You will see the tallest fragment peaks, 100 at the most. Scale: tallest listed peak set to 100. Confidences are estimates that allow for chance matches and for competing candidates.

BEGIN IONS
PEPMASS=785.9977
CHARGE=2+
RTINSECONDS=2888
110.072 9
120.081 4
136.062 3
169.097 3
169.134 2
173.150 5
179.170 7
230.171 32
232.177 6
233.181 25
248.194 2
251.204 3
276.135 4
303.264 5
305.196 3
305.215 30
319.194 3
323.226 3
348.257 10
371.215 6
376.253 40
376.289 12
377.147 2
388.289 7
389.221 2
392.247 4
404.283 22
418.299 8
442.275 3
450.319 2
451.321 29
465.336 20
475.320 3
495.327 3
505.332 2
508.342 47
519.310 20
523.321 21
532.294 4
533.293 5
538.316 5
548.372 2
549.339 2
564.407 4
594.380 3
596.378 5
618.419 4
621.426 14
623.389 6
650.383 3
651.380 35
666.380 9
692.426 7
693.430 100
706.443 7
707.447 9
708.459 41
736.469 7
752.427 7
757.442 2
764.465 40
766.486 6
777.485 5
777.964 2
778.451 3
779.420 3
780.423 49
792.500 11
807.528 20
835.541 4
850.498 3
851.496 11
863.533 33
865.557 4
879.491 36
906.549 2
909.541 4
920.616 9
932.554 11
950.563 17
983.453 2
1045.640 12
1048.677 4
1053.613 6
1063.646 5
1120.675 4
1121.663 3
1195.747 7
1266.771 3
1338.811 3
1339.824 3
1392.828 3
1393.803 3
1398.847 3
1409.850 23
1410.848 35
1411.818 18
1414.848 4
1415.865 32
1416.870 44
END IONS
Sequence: [TMTpro]-AFQLVSIGK[TMTpro]
Reliability: secure
Modifications: a TMTpro tag on the N-terminus and a TMTpro tag on K9; Explained intensity: 39%; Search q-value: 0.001; Protein: Endoplasmic reticulum aminopeptidase 1 (ERAP1, Q9NZ08); Residues: 643-651; Precursor neutral mass: 1569.981 Da; Peptide ends: one end was not made by the enzyme
Fragment ions: y1 = 451.32, y2 = 508.34, y3 = 621.43, y4 = 708.46, y5 = 807.53, y6 = 920.62, y7 = 1048.68, y8 = 1195.75, b1 = 376.25, b2 = 523.32, b3 = 651.38, b4 = 764.47, b5 = 863.53, b6 = 950.56, b7 = 1063.65, b8 = 1120.68, b6-H2O = 932.55, b7-H2O = 1045.64, a1 = 348.26, a2 = 495.33, a3 = 623.39, a4 = 736.47, a5 = 835.54, precursor-NH3(2+) = 777.49, int. FQL = 389.22, imm. F = 120.08, whole tag = 305.22

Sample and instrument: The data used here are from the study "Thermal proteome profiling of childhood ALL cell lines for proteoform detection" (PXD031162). The biological source of the sample is Homo sapiens. Conditions of this sample: material: cells; health: childhood B cell precursor acute lymphoblastic leukemia; extract: soluble protein after heat treatment; fraction: 57. The digesting enzyme was trypsin. The fragmentation method was HCD, and the measurements were made on Q Exactive HF.